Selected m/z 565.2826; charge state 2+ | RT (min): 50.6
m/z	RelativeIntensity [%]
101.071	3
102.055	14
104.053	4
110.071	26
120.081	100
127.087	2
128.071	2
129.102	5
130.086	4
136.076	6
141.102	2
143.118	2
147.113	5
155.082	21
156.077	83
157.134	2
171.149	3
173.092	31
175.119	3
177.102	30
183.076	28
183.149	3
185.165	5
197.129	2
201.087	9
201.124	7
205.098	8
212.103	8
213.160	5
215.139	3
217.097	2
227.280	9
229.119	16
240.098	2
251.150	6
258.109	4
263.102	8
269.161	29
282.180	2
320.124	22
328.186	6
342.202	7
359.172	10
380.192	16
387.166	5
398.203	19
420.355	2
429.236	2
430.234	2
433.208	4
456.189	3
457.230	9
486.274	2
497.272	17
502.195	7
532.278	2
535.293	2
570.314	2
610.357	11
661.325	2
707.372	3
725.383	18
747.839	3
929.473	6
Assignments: 120.081 F immonium, 156.077 y1, 173.092 a2, 177.102 internal GF-CO, 269.161 y2, 183.076 b2-H2O, 110.071 H immonium, 320.124 internal GFD, 398.203 y3, 725.383 y6, 497.272 y4, 229.119 internal DL, 380.192 y3-H2O, 102.055 a1, 610.357 y5, 201.087 b2, 457.230 internal DLVE, 205.098 internal GF, 263.102 internal FD, 201.124 internal DL-CO, 342.202 internal LVE, 502.195 b5-H2O, 328.186 internal DLV, 251.150 y2-H2O, 929.473 y8, 213.160 internal LV, 185.165 internal LV-CO, 387.166 b4-H2O, 258.109 b3, 433.208 internal GFDL, 707.372 y6-H2O, 240.098 b3-H2O
Candidate: EAGFDLVELH - 0.99
Molecular formula: C51H76N12O17 | Precursor error: +4.9 ppm | Bond coverage: 8 of 9 | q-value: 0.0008 | Termini: one end was not made by the enzyme

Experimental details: The peptides result from digestion with trypsin. Fragmented by HCD.